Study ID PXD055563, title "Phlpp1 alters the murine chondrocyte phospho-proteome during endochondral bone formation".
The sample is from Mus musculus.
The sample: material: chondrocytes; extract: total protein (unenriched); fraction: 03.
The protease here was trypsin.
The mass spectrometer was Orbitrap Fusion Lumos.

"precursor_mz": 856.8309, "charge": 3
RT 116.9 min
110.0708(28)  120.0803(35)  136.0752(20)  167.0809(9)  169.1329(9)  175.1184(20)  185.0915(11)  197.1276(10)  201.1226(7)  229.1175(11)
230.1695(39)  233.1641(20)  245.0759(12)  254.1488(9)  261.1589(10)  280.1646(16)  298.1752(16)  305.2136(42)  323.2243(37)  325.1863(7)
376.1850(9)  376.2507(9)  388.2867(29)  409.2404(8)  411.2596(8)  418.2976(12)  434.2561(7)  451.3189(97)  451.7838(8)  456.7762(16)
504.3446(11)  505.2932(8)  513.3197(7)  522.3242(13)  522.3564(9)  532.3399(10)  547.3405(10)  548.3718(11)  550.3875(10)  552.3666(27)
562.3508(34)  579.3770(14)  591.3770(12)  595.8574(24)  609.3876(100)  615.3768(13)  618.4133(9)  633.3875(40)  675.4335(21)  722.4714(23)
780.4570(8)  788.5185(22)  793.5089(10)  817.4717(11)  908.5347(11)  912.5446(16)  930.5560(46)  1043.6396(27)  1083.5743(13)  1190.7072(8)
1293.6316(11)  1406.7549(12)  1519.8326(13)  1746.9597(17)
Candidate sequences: {"EK[+304.2071]APSIIFIDELDAIGTK[+304.2071]": 0.99}
Mods: a TMTpro tag on K2 and a TMTpro tag on K18
Calculated monoisotopic mass: 2567.4708 Da
Mass error: +0.0 ppm
Protein's organism: Mus musculus
Peak labels: {"F immonium": 120.0803, "PS-H2O internal": 167.0809, "PS internal": 185.0915, "SI internal": 201.1226, "ID internal": 229.1175, "IF-CO internal": 233.1641, "DE internal": 245.0759, "IF internal": 261.1589, "PSI-H2O internal": 280.1646, "PSI internal": 298.1752, "whole tag": 305.2136, "FID internal": 376.1850, "b5++": 409.2404, "PSII internal": 411.2596, "y1": 451.3189, "b6-H2O++": 456.7762, "K[+304.2071]A internal": 504.3446, "b7-H2O++": 513.3197, "b7++": 522.3242, "y2": 552.3666, "b2": 562.3508, "y3-H2O": 591.3770, "b8++": 595.8574, "y3": 609.3876, "b3-H2O": 615.3768, "b3": 633.3875, "y4": 722.4714, "y5": 793.5089, "b5": 817.4717, "y6": 908.5347, "b6-H2O": 912.5446, "b6": 930.5560, "b7": 1043.6396, "b8": 1190.7072}